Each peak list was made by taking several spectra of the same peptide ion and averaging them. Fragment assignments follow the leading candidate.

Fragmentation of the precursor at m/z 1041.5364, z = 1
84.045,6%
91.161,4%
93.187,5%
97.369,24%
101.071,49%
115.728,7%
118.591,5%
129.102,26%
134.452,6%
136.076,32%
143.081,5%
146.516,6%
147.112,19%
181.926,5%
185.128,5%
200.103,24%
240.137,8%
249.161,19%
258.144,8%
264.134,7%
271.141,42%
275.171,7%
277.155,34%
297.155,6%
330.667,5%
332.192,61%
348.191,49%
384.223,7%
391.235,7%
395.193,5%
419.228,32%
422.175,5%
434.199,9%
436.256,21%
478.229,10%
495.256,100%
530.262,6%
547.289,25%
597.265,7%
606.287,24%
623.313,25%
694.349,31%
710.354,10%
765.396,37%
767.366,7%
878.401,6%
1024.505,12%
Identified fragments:
| m/z | ion |
|---|---|
| 84.05 | Q-NH3 immonium |
| 101.07 | Q immonium |
| 129.10 | y1-H2O+ |
| 136.08 | Y immonium |
| 143.08 | internal-AA |
| 147.11 | y1+ |
| 185.13 | internal-LA |
| 200.10 | internal-AQ |
| 249.16 | a2+ |
| 271.14 | internal-AAQ |
| 275.17 | y2+ |
| 277.16 | b2+ |
| 332.19 | y3+ |
| 348.19 | b3+ |
| 384.22 | internal-LAAQ |
| 391.24 | a4+ |
| 419.23 | b4+ |
| 434.20 | internal-AAQY |
| 478.23 | y4-NH3+ |
| 495.26 | y4+ |
| 530.26 | b5-NH3+ |
| 547.29 | b5+ |
| 606.29 | y5-NH3+ |
| 623.31 | y5+ |
| 694.35 | y6+ |
| 710.35 | b6+ |
| 765.40 | y7+ |
| 767.37 | b7+ |
| 878.40 | b8-NH3+ |
| 1024.51 | precursor-NH3+ |
Peptide matches:
* YLAAQYGQK (almost certain, 99%)
Chemical formula: C48H72N12O14; Backbone bonds with an ion: 7 of 8; Source protein: Glutathione S-transferase GstB (gstB, P0ACA7); Location: 74-82; Organism: Escherichia coli; Stretches of unproven order: Y1-L2

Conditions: Sample organism: Escherichia coli. The fragmentation method was HCD.